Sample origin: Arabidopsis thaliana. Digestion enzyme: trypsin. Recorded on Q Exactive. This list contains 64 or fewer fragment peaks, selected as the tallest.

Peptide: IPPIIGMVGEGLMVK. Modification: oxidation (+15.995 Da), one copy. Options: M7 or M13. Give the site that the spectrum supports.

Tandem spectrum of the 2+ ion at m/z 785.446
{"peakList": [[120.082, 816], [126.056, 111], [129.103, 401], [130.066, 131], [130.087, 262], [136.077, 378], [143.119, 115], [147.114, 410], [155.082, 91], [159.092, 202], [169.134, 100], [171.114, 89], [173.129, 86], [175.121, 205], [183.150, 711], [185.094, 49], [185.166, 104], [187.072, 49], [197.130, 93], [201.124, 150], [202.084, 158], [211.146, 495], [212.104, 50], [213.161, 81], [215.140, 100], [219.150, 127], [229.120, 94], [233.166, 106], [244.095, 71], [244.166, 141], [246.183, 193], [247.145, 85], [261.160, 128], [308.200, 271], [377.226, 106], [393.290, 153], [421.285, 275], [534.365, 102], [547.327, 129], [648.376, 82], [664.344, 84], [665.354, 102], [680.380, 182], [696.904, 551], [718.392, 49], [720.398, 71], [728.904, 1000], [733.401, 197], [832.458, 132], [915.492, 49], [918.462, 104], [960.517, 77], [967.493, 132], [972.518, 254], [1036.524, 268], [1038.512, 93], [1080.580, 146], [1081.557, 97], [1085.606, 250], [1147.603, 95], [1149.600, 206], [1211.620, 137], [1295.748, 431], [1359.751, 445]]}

What is seen for y7 at 733.401, y8 at 832.458 and b11 at 1080.580 fits M7 and does not fit M13. site: M7 | peptide: IPPIIGM[Oxidation]VGEGLMVK.

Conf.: 99%
Peak identities: {"y14++": 728.90, "a2": 183.15, "y14-CH4SO++": 696.90, "b2": 211.15, "y13": 1359.75, "y13-CH4SO": 1295.75, "y1": 147.11, "y1-H2O": 129.10, "b4": 421.29, "b3": 308.20, "y10": 1036.52, "y1-NH3": 130.09, "y11-CH4SO": 1085.61, "y11": 1149.60, "y7": 733.40, "y2": 246.18, "y13++": 680.38, "a4": 393.29, "b11": 1080.58, "y8": 832.46, "y5": 547.33, "int(IG-CO)": 143.12, "y3": 377.23, "b5": 534.37, "int(IG)": 171.11, "y13-CH4SO++": 648.38, "y14-NH3++": 720.40, "int(GEG)": 244.10, "int(GE)": 187.07}